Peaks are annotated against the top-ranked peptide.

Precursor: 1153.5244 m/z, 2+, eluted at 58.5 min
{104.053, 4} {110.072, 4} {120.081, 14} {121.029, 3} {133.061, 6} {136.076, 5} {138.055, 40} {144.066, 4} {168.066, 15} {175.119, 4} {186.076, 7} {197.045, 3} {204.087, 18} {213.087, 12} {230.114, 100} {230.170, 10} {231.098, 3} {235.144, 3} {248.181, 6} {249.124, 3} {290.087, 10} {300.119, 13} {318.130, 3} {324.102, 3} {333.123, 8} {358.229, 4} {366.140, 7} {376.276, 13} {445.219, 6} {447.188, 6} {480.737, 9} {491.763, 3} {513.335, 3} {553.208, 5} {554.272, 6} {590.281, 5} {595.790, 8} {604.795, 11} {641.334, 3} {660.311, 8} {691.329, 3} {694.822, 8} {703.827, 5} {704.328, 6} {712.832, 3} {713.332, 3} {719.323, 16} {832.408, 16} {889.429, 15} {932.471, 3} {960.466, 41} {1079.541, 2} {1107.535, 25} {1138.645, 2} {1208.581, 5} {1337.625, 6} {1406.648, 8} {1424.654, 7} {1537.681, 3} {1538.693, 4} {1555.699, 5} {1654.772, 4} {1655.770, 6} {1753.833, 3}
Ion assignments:
133.06,y1 +N
230.11,y2 +P
333.12,y3 +C
553.21,y5 +YG
358.23,b1 +(+229.16)-Q
590.28,b3 +CE
719.32,b4 +E
832.41,b5 +L
889.43,b6 +G
960.47,b7 +A
1107.54,b8 +F
1208.58,b9 +T
1337.63,b10 +E
1424.65,b11 +S
1555.70,b12 +M
1654.77,b13 +V
1753.83,b14 +V
213.09,y2-NH3
1406.65,b11-H2O
1537.68,b12-H2O
691.33,a4
932.47,a7
1079.54,a8
231.10,TE internal
249.12,FT internal
300.12,TES-H2O internal
318.13,TES internal
324.10,YGC internal
447.19,ESMV internal
104.05,imm M
120.08,imm F
136.08,imm Y
230.17,tag ion
1538.69,b12-H2O isotope
1655.77,b13 isotope
Leading candidate: (+229.16)-QCEELGAFTESMVVYGCPN (0.99)
Modifications: a TMT 6/10/11-plex tag on the N-terminus; Calculated monoisotopic mass: 2305.0268 Da; Error: +3.2 ppm; Share of listed intensity explained: 63%; From protein: Complement C3 (C3, P01027); Organism: Mus musculus; Residues the ladder does not order: C2-E3, Y15-G16

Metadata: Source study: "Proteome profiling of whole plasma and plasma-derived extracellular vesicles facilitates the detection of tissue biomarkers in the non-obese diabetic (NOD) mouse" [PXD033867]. Sampled organism(s): Mus musculus. Sample conditions: strain: NOD; fraction: HiRIEF fraction 01. For digestion, trypsin was used. Mass spectrometer Q Exactive HF, fragmentation HCD.